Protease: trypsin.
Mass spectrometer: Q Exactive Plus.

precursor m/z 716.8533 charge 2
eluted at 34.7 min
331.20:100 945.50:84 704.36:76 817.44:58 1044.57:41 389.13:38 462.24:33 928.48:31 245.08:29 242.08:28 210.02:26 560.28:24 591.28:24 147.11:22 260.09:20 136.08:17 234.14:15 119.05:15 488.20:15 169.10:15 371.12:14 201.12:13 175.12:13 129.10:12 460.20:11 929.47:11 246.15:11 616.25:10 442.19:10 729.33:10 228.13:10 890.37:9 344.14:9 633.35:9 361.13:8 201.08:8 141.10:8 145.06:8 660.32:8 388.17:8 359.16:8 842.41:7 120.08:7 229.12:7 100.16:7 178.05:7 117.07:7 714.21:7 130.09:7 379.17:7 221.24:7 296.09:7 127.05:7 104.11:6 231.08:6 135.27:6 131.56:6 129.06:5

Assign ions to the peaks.
y1 +K 147.11 | y2 +S 234.14 | y3 +P 331.20 | y4 +M 462.24 | y5 +E 591.28 | y6 +L 704.36 | y7 +I 817.44 | y8 +Q 945.50 | y9 +V 1044.57 | b2 +GS 145.06 | b3 +D 260.09 | b4 +E 389.13 | b5 +V 488.20 | b6 +Q 616.25 | b7 +I 729.33 | y1-H2O 129.10 | y1-NH3 130.09 | y8-NH3 928.48 | b2-H2O 127.05 | b3-H2O 242.08 | b4-H2O 371.12 | a2 117.07 | a4 361.13 | a5 460.20 | internal-EV-CO 201.12 | internal-VQ 228.13 | internal-EV 229.12 | internal-DE 245.08 | internal-DEV 344.14

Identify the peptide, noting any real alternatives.
  GSDEVQILEMPSK	secure

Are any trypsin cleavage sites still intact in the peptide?
Zero.

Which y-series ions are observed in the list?
y1, y2, y3, y4, y5, y6, y7, y8 and y9.